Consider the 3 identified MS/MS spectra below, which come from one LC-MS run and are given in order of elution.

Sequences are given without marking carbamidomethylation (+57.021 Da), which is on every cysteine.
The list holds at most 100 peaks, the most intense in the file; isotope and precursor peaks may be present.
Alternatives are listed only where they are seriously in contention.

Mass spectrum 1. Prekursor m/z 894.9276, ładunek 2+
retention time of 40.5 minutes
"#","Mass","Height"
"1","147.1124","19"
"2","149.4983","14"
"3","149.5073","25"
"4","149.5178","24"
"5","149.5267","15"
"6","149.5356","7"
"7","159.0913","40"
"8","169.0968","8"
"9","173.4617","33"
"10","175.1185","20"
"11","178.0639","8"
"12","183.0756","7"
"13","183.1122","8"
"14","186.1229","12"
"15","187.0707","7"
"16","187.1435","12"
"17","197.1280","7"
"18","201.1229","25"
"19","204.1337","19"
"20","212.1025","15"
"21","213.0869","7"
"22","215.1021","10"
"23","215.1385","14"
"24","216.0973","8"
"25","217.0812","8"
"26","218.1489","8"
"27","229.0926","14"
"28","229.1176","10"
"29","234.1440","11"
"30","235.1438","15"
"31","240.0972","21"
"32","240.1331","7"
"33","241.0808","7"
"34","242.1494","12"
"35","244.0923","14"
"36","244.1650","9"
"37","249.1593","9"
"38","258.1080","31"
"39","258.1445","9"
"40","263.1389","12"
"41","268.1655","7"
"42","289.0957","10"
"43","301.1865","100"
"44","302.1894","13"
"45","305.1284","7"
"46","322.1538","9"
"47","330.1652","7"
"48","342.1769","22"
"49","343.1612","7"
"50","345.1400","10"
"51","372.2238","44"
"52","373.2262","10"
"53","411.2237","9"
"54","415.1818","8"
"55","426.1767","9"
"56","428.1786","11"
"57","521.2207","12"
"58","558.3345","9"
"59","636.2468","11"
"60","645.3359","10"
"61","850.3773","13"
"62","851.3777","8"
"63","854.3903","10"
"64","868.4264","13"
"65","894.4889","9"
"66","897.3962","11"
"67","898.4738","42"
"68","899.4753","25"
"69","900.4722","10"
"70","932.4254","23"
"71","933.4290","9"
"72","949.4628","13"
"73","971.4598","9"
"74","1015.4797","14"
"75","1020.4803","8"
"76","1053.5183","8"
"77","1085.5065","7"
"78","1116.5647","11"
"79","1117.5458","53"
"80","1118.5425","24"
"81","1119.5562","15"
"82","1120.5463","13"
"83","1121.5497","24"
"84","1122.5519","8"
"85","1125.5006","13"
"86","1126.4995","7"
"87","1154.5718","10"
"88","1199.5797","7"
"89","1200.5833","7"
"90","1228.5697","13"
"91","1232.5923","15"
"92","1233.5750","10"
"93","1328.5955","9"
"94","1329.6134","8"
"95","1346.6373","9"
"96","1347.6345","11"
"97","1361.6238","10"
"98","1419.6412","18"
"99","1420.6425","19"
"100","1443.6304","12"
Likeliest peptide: VDITDQPAVTIDGDDSK
Reliability: 90%
Bond coverage: 8 of 16
Ions assigned: 147.1124 [y1] | 234.1440 [y2] | 521.2207 [y5] | 636.2468 [y6] | 850.3773 [y8] | 1020.4803 [y10] | 1117.5458 [y11] | 215.1021 [b2] | 932.4254 [y9-NH3] | 1228.5697 [y12-NH3] | 411.2237 [b4-H2O] | 851.3777 [y8 isotope] | 933.4290 [y9-NH3 isotope] | 1118.5425 [y11 isotope]

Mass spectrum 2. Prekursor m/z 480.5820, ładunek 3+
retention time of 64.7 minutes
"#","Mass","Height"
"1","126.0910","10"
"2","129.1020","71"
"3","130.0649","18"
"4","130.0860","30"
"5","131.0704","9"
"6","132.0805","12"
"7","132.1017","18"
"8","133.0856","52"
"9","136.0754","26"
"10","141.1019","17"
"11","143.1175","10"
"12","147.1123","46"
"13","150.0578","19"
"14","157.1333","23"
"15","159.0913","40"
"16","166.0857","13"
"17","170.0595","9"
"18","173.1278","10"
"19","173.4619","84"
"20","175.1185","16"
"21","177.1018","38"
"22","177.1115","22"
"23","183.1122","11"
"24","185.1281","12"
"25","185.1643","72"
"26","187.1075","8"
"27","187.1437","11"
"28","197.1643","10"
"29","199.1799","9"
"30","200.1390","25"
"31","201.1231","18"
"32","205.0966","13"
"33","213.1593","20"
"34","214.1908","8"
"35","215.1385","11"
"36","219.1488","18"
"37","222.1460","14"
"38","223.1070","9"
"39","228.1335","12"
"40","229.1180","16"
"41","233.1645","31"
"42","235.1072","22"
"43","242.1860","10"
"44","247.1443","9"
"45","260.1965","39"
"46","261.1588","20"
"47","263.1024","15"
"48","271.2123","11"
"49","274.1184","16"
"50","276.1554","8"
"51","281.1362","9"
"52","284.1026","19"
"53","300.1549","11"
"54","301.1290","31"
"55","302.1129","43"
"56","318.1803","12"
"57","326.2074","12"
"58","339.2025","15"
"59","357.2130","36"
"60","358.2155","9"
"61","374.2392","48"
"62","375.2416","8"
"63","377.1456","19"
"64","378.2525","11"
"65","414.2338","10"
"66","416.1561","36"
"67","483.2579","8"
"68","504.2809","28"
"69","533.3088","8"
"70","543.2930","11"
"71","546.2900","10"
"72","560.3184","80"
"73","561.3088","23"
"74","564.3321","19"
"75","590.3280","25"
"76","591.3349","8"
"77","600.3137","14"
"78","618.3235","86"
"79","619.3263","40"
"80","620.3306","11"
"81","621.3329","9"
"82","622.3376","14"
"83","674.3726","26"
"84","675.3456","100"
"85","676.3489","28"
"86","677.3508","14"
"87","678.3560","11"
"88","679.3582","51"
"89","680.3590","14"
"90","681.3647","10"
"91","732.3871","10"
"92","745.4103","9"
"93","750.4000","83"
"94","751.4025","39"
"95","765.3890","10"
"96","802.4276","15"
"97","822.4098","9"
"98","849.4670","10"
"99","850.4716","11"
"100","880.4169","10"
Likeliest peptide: KLDFGGFDWNIK
Reliability: 99%
Bond coverage: 9 of 11
Ions assigned: 147.1123 [y1] | 260.1965 [y2] | 374.2392 [y3] | 560.3184 [y4] | 675.3456 [y5] | 822.4098 [y6] | 242.1860 [b2] | 357.2130 [b3] | 504.2809 [b4] | 618.3235 [b6] | 765.3890 [b7] | 880.4169 [b8] | 129.1020 [y1-H2O] | 130.0860 [y1-NH3] | 339.2025 [b3-H2O] | 543.2930 [b5-H2O] | 600.3137 [b6-H2O] | 214.1908 [a2] | 590.3280 [a6] | 377.1456 [int(DFGG)] | 416.1561 [int(DWN)] | 159.0913 [W immonium] | 358.2155 [b3 isotope] | 375.2416 [y3 isotope] | 591.3349 [a6 isotope] | 619.3263 [b6 isotope] | 620.3306 [b6 2nd isotope] | 621.3329 [b6 3rd isotope] | 676.3489 [y5 isotope] | 677.3508 [y5 2nd isotope] | 678.3560 [y5 3rd isotope]

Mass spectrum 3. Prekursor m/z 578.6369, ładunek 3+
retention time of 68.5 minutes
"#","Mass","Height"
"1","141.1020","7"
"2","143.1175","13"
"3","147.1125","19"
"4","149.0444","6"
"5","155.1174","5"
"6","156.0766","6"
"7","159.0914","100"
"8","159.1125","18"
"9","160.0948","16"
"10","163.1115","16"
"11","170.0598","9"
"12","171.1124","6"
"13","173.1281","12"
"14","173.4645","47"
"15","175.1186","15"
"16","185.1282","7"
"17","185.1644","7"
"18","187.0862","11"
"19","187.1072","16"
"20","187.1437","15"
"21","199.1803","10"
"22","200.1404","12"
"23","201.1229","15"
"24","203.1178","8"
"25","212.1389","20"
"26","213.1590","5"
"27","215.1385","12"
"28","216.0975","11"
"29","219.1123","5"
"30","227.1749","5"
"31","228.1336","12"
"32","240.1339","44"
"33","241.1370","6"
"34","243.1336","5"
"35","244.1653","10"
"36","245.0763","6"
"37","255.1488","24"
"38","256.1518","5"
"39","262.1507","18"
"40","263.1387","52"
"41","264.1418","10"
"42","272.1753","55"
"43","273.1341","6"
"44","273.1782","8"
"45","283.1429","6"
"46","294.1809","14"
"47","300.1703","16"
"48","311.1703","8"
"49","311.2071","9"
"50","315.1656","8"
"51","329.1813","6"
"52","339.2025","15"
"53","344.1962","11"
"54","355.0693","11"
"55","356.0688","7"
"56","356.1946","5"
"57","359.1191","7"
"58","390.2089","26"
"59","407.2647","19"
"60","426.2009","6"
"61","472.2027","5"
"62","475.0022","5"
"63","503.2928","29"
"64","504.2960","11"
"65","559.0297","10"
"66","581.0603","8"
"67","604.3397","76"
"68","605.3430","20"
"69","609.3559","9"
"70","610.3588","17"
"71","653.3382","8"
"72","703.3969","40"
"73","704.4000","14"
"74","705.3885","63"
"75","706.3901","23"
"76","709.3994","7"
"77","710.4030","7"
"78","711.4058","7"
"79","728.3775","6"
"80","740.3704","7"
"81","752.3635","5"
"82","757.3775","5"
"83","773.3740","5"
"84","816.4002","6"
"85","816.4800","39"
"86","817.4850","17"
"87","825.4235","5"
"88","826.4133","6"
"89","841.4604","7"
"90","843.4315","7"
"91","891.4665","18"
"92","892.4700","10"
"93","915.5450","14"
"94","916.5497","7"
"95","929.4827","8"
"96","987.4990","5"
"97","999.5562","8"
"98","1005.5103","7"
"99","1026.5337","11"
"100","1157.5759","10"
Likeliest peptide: WLGGTLTNWTTIQSR
Reliability: 99%
Bond coverage: 9 of 14
Ions assigned: 175.1186 [y1] | 262.1507 [y2] | 390.2089 [y3] | 503.2928 [y4] | 604.3397 [y5] | 705.3885 [y6] | 891.4665 [y7] | 1005.5103 [y8] | 300.1703 [b2] | 843.4315 [b8] | 344.1962 [y6-H2O 2+] | 987.4990 [y8-H2O] | 825.4235 [b8-H2O] | 826.4133 [b8-NH3] | 272.1753 [a2] | 216.0975 [int(GGT)] | 228.1336 [int(LGG)] | 311.1703 [int(LTN-H2O)] | 329.1813 [int(LTN)] | 159.0914 [W immonium] | 160.0948 [W immonium isotope] | 273.1782 [a2 isotope] | 504.2960 [y4 isotope] | 605.3430 [y5 isotope] | 706.3901 [y6 isotope] | 892.4700 [y7 isotope]

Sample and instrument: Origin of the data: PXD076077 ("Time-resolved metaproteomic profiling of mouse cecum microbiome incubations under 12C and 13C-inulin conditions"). Proteins were proteolysed with trypsin. Peptides were fragmented with HCD and the spectra were recorded on Orbitrap Fusion.